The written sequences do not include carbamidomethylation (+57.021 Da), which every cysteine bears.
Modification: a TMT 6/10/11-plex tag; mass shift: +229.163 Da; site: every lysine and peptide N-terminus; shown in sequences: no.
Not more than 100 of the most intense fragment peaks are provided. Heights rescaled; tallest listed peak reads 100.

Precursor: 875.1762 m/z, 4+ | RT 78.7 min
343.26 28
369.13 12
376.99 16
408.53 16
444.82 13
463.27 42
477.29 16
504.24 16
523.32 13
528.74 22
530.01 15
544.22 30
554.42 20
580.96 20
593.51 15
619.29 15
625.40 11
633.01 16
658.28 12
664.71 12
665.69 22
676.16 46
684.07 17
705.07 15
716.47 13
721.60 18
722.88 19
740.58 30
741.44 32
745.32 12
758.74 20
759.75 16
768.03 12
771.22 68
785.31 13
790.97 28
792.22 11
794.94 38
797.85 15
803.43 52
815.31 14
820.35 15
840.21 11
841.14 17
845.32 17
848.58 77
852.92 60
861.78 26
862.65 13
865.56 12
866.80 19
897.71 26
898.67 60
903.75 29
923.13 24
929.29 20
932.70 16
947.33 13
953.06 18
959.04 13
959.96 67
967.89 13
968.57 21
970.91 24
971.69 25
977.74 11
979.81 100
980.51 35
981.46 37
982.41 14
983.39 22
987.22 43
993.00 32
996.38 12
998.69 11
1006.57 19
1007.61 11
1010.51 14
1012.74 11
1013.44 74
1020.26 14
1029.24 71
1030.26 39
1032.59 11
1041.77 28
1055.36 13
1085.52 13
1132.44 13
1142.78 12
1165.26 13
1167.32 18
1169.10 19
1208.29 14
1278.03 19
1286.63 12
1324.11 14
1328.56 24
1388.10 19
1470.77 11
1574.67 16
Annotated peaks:
- 979.81: y(14)(2+)
- 1029.24: y(15)(2+)
- 959.96: b(14)(2+)
- 852.92: b(12)(2+)
- 463.27: y(2)
- 740.58: y(10)(2+)
- 343.26: b(1)
- 790.97: y(11)(2+)
- 1328.56: b(9) or y(20)(2+)
- 1324.11: b(20)(2+)
- 1085.52: y(7) or y(16)(2+)
- 658.28: b(3)
- 1142.78: b(17)(2+)
- 745.32: b(4)
- 998.69: y(6)
Candidate: LWESPNVLCLVYDVTNEESFNNCSK plus a sodium ion in place of a proton (+21.982 Da), site not determined
Confidence: highly likely
Close rivals: none found
Neutral mass: 3496.676 Da

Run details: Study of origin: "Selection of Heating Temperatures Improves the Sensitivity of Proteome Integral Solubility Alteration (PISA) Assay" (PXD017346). The biological material was derived from Homo sapiens. Digestion protease: trypsin. Which instrument and fragmentation? Orbitrap Fusion and CID. The fragment scans are low resolution (about ±0.5 m/z).